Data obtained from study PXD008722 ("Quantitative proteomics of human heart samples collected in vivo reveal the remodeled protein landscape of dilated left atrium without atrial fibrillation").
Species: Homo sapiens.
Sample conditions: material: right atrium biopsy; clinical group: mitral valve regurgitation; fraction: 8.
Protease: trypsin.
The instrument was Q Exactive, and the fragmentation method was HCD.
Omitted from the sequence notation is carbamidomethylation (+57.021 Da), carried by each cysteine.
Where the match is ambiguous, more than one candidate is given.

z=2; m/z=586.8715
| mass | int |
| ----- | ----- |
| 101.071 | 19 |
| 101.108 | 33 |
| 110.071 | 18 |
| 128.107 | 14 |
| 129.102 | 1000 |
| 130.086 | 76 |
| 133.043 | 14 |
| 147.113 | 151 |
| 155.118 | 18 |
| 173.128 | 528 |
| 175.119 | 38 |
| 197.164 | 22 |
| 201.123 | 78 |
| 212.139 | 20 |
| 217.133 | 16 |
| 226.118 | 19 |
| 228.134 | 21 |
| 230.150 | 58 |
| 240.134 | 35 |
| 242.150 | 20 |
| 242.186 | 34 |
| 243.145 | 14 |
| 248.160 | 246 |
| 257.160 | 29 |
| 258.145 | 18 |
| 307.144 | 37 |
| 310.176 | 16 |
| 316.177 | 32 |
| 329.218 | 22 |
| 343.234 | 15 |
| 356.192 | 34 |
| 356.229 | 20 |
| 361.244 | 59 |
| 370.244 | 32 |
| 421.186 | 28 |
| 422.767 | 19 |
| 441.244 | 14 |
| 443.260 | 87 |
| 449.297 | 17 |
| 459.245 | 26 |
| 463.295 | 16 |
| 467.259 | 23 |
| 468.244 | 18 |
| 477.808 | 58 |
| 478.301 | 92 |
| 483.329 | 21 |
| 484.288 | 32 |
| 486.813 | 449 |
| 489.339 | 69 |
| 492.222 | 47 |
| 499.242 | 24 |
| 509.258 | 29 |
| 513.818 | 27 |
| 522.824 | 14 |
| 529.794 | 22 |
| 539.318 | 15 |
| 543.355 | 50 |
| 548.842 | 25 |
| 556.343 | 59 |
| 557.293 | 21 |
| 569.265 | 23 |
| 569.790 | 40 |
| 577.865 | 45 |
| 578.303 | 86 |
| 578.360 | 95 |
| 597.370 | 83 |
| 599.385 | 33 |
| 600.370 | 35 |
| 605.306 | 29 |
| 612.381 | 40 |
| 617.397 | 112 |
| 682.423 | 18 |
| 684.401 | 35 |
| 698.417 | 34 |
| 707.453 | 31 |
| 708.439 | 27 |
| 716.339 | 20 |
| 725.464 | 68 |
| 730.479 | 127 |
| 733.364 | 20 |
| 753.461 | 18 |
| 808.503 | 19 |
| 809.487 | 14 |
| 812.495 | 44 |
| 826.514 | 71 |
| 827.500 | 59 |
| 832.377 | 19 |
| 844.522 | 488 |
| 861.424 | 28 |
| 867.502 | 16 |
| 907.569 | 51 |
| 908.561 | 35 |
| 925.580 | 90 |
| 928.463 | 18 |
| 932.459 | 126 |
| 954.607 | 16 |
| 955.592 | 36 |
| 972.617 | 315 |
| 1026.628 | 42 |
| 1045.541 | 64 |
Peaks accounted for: Q immonium = 101.07, K immonium = 101.11, y1-H2O+ = 129.10, y1-NH3+ = 130.09, y1+ = 147.11, a2+ = 173.13, b2+ = 201.12, internal NI = 228.13, y2-H2O+ = 230.15, internal IQ = 242.15, internal IK = 242.19, internal KN = 243.15, y2+ = 248.16, internal QK = 257.16, b3+ = 329.22, y3-H2O+ = 343.23, internal NIQ = 356.19, internal IKN = 356.23, y3+ = 361.24, internal IQK = 370.24, y7++ = 422.77, b4+ = 443.26, b8++ = 463.30, y8-H2O++ = 477.81, y8-NH3++ = 478.30, internal IQKI = 483.33, internal KNIQ = 484.29, y8++ = 486.81, y4+ = 489.34, b9++ = 513.82, b5-NH3+ = 539.32, y9++ = 543.36, b5+ = 556.34, p-H2O++ = 577.87, p-NH3++ = 578.36, y5-H2O+ = 599.39, y5-NH3+ = 600.37, y5+ = 617.40, b6+ = 684.40, y6+ = 730.48, b7+ = 812.50, y7-H2O+ = 826.51, y7-NH3+ = 827.50, y7+ = 844.52, b8-H2O+ = 907.57, b8-NH3+ = 908.56, b8+ = 925.58, y8-H2O+ = 954.61, y8-NH3+ = 955.59, y8+ = 972.62, b9+ = 1026.63
Sequence: SIKNIQKITK
Certainty: confident
Mods: none
Calculated monoisotopic mass: 1171.7289 Da
Precursor mass error: -0.3 ppm
Share of listed intensity explained: 78%
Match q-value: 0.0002
Source protein: ATP synthase F(1) complex subunit gamma, mitochondrial (ATP5F1C, P36542)
Protein positions: 37-46
Taxon: Homo sapiens